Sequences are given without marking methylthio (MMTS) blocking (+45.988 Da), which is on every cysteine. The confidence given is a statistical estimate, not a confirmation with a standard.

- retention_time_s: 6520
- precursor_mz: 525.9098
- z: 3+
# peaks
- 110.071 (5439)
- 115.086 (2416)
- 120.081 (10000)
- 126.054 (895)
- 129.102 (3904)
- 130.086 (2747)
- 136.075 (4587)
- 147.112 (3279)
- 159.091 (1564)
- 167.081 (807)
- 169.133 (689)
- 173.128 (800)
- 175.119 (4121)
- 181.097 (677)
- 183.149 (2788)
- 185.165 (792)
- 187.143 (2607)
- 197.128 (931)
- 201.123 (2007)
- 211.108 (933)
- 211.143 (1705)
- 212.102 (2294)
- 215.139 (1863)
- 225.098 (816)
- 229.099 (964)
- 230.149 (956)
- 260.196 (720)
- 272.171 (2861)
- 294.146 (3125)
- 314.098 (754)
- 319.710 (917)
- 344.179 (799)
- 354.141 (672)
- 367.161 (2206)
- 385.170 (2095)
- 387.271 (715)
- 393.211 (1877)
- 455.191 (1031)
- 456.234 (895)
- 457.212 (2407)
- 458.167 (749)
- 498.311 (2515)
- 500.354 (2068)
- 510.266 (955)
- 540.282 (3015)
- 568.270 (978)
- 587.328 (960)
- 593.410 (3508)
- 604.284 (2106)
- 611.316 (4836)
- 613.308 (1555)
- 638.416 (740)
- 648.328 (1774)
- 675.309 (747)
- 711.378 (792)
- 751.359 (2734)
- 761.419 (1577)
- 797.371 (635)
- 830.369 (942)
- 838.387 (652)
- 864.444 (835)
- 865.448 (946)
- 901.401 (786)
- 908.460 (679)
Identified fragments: {"147.112": "y1 +K", "294.146": "y2 +M(+15.99)", "457.212": "y3 +Y", "604.284": "y4 +F", "675.309": "y5 +A", "455.191": "b4", "568.270": "b5 +L", "830.369": "b7 +FD", "901.401": "b8 +A", "129.102": "y1-18", "130.086": "y1-17", "230.149": "y2-64", "393.211": "y3-64", "540.282": "y4-64", "354.141": "internal-TDH", "110.071": "imm(H)", "120.081": "imm(F)", "136.075": "imm(Y)"}
Ranked matches: {"TTDHLFDAAFYM(+15.99)K": "99%"}
PTMs: oxidation on M12; Molecular formula: C72H102N16O22S; Precursor mass error: +0.0 ppm; Explained intensity: 41%; Bond coverage: 8 of 12; Precursor neutral mass: 1574.708 Da; Order not fixed by the main ion series: T1-H4, F6-D7
Looks chimeric with: KGYSSIDIVTTSFR [z=3] - y1 175.119, y4 510.266, y5 611.316, b7 751.359, b8 864.444

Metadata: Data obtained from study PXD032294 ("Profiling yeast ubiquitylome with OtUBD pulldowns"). Sample from Saccharomyces cerevisiae. Protein digestion was performed with trypsin. Acquired on Q Exactive.